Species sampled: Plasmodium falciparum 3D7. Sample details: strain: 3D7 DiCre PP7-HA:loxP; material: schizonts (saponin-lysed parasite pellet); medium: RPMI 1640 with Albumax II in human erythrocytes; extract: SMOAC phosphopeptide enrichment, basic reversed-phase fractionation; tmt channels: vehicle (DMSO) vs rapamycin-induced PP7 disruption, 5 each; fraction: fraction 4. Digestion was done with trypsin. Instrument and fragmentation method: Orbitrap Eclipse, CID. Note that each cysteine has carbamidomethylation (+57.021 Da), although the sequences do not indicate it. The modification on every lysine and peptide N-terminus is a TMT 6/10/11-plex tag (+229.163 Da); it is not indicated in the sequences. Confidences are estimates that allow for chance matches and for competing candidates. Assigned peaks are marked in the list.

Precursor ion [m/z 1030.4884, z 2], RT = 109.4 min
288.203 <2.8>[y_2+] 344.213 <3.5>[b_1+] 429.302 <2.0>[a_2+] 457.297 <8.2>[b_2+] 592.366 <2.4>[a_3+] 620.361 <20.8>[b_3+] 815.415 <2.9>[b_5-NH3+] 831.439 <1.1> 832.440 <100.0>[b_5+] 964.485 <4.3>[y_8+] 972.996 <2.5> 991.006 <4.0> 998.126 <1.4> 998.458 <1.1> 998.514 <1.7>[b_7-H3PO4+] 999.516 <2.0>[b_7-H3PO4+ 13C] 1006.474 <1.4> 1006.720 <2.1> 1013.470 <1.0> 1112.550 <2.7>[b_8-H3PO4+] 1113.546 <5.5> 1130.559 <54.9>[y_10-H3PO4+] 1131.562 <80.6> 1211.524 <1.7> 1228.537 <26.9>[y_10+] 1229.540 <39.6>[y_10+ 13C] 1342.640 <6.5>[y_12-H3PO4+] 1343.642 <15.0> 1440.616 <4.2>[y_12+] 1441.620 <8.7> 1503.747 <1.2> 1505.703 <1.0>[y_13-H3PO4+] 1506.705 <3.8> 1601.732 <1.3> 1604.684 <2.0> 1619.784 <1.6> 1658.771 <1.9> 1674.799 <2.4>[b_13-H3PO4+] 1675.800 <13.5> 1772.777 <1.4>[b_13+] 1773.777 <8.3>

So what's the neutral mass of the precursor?
The neutral mass is 2058.962 Da, from (m/z − 1.00728) × 2.

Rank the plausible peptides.
- NLYPDPS[+79.9663]NNLYGDLR	0.99

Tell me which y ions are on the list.
y2, y8, y10 and y12.

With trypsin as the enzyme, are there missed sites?
No, none.

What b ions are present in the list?
b1, b2, b3, b5 and b13.

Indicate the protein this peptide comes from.
Coronin (PF3D7_1251200, Q8I4S2), residues 9 to 23.